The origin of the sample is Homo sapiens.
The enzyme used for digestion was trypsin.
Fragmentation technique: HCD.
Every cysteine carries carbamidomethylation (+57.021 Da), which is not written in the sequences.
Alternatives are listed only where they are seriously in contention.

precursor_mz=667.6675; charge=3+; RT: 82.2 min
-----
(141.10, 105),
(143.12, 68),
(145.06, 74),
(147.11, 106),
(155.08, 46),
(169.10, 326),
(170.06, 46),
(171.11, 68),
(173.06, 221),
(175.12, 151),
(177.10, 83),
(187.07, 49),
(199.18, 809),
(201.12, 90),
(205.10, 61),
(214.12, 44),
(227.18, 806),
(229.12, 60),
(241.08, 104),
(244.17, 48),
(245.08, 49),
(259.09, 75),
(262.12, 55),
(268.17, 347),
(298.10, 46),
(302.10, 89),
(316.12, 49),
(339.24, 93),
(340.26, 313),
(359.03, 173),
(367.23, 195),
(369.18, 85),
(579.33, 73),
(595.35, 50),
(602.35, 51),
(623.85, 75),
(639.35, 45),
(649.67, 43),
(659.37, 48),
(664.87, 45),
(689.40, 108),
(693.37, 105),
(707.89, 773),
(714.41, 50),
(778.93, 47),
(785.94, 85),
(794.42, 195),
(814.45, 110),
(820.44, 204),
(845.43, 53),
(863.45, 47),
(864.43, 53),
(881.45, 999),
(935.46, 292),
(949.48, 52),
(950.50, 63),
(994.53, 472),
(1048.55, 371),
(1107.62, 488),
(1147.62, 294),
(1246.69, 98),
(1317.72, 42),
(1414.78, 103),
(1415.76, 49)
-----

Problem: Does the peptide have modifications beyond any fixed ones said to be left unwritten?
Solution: No.

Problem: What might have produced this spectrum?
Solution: GDEEGVPAVVIDMSGLREK [near certain]

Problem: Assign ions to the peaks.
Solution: 147.11 y1 | 820.44 y7 | 935.46 y8 | 1048.55 y9 | 1147.62 y10 | 1246.69 y11 | 623.85 y11 2+ | 1317.72 y12 | 659.37 y12 2+ | 1414.78 y13 | 707.89 y13 2+ | 785.94 y15 2+ | 173.06 b2 | 302.10 b3 | 145.06 a2 | 268.17 internal-VPA | 298.10 internal-EEG-H2O | 316.12 internal-EEG | 367.23 internal-VPAV

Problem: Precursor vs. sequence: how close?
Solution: The error is -3.9 ppm relative to the theoretical m/z of 667.6701.